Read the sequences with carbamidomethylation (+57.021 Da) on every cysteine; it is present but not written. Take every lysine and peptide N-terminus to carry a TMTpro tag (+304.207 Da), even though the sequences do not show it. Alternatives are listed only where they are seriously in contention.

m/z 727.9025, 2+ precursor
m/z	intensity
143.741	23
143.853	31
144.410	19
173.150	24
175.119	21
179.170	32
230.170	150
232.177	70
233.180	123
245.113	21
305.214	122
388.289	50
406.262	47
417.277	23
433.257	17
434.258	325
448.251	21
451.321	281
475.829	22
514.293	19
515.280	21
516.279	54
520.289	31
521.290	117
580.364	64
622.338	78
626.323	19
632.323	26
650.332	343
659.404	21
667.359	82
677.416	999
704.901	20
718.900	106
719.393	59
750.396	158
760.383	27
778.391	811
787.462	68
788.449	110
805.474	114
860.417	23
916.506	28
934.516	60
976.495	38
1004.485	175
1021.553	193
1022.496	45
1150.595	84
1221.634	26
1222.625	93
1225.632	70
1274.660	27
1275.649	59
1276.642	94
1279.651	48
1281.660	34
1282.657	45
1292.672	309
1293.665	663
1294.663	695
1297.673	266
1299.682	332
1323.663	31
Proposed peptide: ESEQPEK
Match confidence: near certain
PTMs: only the fixed ones; Chemical formula: C50[13C]14H105N11[15N]4O22; Intensity explained: 53%; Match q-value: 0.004; Protein: E3 ubiquitin-protein ligase RBBP6 (Rbbp6, P97868); Protein's organism: Mus musculus; Neutral mass: 1453.790 Da; Stretches of unproven order: none
Assigned peaks: whole tag (305.214), a1 (406.262), b1 (434.258), y1 (451.321), b2 (521.290), y2 (580.364), a3 (622.338), b3-H2O (632.323), b3 (650.332), y3-H2O (659.404), y3 (677.416), precursor-H2O++ (718.900), precursor-NH3++ (719.393), a4 (750.396), b4-H2O (760.383), b4 (778.391), y4-H2O (787.462), y4-NH3 (788.449), y4 (805.474), y5-H2O (916.506), y5 (934.516), a6 (976.495), b6 (1004.485), y6 (1021.553)

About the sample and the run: The sample derives from Mus musculus. Sample conditions: extract: streptavidin-enriched biotinylated proteins; fraction: fraction 1. Enzyme: trypsin. Tandem mass spectra were obtained by HCD.